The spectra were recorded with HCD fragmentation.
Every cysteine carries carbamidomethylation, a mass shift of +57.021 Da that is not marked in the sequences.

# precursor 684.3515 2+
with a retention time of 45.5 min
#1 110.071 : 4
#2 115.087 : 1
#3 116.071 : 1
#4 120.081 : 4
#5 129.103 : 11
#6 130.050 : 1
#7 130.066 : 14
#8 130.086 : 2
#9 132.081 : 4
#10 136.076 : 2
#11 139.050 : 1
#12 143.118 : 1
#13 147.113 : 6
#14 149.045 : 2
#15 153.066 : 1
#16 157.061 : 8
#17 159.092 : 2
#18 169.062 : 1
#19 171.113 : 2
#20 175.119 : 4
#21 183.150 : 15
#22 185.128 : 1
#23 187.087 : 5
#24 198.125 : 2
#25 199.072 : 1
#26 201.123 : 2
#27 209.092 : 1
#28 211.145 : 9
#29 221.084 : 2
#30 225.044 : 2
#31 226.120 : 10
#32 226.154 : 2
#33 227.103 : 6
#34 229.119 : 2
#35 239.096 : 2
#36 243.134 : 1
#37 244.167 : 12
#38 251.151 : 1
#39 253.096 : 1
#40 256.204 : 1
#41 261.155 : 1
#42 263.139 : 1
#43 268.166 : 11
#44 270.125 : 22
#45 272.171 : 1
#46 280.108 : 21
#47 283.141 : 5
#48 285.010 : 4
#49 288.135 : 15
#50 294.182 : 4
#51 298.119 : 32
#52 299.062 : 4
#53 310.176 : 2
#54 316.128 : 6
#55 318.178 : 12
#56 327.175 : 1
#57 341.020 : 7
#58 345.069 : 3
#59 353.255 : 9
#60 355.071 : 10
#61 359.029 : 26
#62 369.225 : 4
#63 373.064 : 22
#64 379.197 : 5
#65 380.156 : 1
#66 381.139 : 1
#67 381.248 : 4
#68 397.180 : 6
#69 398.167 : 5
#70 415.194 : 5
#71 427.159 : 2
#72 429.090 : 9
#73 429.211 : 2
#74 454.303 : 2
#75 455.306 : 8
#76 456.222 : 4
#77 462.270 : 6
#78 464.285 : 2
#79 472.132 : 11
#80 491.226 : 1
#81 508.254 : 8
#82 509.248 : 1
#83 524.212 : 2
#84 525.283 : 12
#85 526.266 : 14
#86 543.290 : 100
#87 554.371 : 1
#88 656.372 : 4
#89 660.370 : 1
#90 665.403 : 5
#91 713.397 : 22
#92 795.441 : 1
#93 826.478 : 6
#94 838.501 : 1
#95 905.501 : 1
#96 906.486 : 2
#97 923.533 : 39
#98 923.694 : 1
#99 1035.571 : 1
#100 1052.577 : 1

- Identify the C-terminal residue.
  That is lysine (K).

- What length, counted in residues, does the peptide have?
  It has 12 residues.

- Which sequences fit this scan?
  1. EWEPLGIPQGNK: 99%

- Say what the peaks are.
  y1-H2O	129.103
y1-NH3	130.086
LG-CO internal	143.118
y1	147.113
immonium W	159.092
LG internal	171.113
PL-CO internal	183.150
PQ-CO internal	198.125
EP-H2O internal	209.092
PL internal	211.145
PQ internal	226.120
EP internal	227.103
y2	261.155
PLG internal	268.166
PQG internal	283.141
a2	288.135
b2-H2O	298.119
b2	316.128
y3	318.178
PLGI internal	381.248
b3-H2O	427.159
y4-NH3	429.211
y9++	462.270
b4-H2O	524.212
y5-NH3	526.266
y5	543.290
y6	656.372
y7	713.397
y8	826.478
y9	923.533
y10	1052.577

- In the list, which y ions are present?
  y1, y2, y3, y5, y6, y7, y8, y9 and y10.

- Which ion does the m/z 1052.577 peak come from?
  The identity of the m/z 1052.577 peak is y10: the last 10 residues (EPLGIPQGNK), charge 1+.